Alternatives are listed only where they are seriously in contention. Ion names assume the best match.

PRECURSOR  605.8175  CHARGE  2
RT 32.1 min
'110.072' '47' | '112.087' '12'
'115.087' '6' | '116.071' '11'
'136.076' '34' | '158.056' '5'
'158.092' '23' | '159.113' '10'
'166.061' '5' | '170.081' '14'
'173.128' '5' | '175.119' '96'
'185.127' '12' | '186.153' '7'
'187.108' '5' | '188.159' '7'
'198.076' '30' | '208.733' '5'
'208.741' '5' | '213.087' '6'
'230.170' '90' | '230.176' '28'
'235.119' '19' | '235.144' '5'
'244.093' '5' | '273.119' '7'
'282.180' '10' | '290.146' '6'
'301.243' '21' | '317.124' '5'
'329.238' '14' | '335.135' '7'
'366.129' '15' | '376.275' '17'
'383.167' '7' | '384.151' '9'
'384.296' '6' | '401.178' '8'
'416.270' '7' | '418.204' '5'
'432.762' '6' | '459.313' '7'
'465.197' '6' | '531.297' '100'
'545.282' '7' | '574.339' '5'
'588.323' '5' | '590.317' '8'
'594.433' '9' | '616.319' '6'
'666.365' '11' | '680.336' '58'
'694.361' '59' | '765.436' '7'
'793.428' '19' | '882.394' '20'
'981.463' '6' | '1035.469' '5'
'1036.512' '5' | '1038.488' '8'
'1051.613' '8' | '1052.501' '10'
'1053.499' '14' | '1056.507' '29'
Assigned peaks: 175.119 [y1], 290.146 [y2], 418.204 [y3], 680.336 [y5], 882.394 [y7], 329.238 [b1], 416.270 [b2], 531.297 [b3], 694.361 [b4], 793.428 [b5], 1036.512 [b7], 158.092 [y1-NH3], 273.119 [y2-NH3], 401.178 [y3-NH3], 301.243 [a1], 666.365 [a4], 765.436 [a5], 244.093 [int QD], 366.129 [int SDY], 465.197 [int SDYV], 112.087 [imm. R-NH3], 136.076 [imm. Y], 230.170 [cleaved tag]
ID: [+229.1629]-VSDYVQDR (0.99)
Modified residues: a TMT 6/10/11-plex tag on the N-terminus | Elemental formula: C49[13C]4H84N13[15N]O18 | Precursor mass error: +1.0 ppm | Explained intensity: 60% | Backbone bonds with an ion: 7 of 7 | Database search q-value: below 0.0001 | Protein match: tRNA (guanine-N(7)-)-methyltransferase (METTL1, Q9UBP6) | Position in protein: 112-119 | Observed mass: 1209.620 Da | Order taken from the database: none

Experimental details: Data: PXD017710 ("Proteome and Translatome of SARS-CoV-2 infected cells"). Sample species: Homo sapiens. Sample details: run type: fraction series; material: cells; fraction: 2. Enzyme used for proteolysis: trypsin. Spectra from Q Exactive HF, fragmentation method HCD.